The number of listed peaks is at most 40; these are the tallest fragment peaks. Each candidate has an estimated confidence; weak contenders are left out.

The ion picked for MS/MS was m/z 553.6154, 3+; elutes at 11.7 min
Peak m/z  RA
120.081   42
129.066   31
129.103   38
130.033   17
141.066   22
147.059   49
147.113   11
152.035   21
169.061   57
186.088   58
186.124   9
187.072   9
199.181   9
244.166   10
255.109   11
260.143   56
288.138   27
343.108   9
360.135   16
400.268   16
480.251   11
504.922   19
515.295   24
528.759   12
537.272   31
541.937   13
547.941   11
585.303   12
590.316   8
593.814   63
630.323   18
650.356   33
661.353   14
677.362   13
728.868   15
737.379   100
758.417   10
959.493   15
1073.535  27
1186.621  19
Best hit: GQC[+71.0371]IINSNKDDRPK
ID confidence: 90%
Modifications: propionamide on C3; Formula: C67H115N23O24S; Theoretical neutral mass: 1657.8206 Da; Precursor error: +2.3 ppm; Species: Homo sapiens
Annotated peaks: y1 +K 147.113, y2 +P 244.166, y3 +R 400.268, y4 +D 515.295, y5 +D 630.323, y6 +K 758.417, y8 +SN 959.493, y8++ 480.251, y9 +N 1073.535, y9++ 537.272, y10 +I 1186.621, y10++ 593.814, y11++ +I 650.356, y12++ +C[+71.0371] 737.379, b2 +GQ 186.088, b3 +C[+71.0371] 360.135, y1-H2O 129.103, y9-NH3++ 528.759, y10-NH3++ 585.303, y12-NH3++ 728.868, b2-NH3 169.061, b3-NH3 343.108, prec-NH3+++ 547.941, int C[+71.0371]I-CO 260.143, int C[+71.0371]I 288.138

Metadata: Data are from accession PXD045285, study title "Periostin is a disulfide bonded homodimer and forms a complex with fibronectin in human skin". The origin of the sample is Homo sapiens. Sample details: material: pulmonary fibroblasts; fraction: gel band 7; extract: silver-stained gel band, in-gel tryptic digest. Protein digestion was performed with trypsin. Tandem mass spectra were obtained on Orbitrap Eclipse by means of HCD fragmentation.